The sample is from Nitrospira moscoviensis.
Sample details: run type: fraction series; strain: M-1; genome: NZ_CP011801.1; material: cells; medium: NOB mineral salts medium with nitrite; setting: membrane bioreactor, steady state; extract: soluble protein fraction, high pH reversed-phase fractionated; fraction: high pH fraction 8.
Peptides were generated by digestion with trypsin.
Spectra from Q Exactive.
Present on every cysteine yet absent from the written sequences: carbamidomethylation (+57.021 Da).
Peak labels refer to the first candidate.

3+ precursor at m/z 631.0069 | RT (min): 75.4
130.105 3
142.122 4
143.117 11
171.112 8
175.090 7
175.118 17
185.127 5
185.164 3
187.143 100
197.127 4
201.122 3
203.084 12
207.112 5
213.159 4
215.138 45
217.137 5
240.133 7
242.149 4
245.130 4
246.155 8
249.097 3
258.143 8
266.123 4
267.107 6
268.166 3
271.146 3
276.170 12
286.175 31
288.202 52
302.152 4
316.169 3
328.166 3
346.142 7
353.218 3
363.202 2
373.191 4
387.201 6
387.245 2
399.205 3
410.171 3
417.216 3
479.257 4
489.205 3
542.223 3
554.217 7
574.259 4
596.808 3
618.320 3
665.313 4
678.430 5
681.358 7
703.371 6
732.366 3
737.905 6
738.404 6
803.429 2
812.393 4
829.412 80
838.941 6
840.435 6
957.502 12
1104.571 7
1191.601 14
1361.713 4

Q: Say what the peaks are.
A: 175.12 = y1, 288.20 = y2, 618.32 = y5, 732.37 = y6, 829.41 = y7, 957.50 = y8, 479.26 = y8(2+), 1104.57 = y9, 1191.60 = y10, 1361.71 = y12, 681.36 = y12(2+), 737.91 = y13(2+), 803.43 = y14(2+), 838.94 = y15(2+), 215.14 = b2, 286.18 = b3, 417.22 = b4, 812.39 = y7-NH3, 197.13 = b2-H2O, 268.17 = b3-H2O, 399.21 = b4-H2O, 187.14 = a2, 143.12 = int. LG-CO, 171.11 = int. LG, 175.09 = int. AM-CO, 185.13 = int. LA, 201.12 = int. LS, 203.08 = int. AM, 217.14 = int. ML-CO, 240.13 = int. GLS-H2O, 245.13 = int. ML, 258.14 = int. GLS, 276.17 = int. FK, 302.15 = int. MLG, 316.17 = int. LAM, 363.20 = int. SFK, 373.19 = int. AMLG, 738.40 = y13(2+) isotope

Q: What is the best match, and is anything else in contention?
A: TLAMLGLSFKPNTNDLR (almost certain, 99%)

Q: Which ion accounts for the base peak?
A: The peak at m/z 187.143 comes from a2, that is, the first 2 residues (TL), charge 1+, minus CO.

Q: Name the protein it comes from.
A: UDP-glucose 6-dehydrogenase (udg, A0A0K2GIT0), residues 314 to 330.

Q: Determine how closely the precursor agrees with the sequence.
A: We calculate m/z 631.0084, so the error is -2.3 ppm.

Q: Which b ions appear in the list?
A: b2, b3 and b4.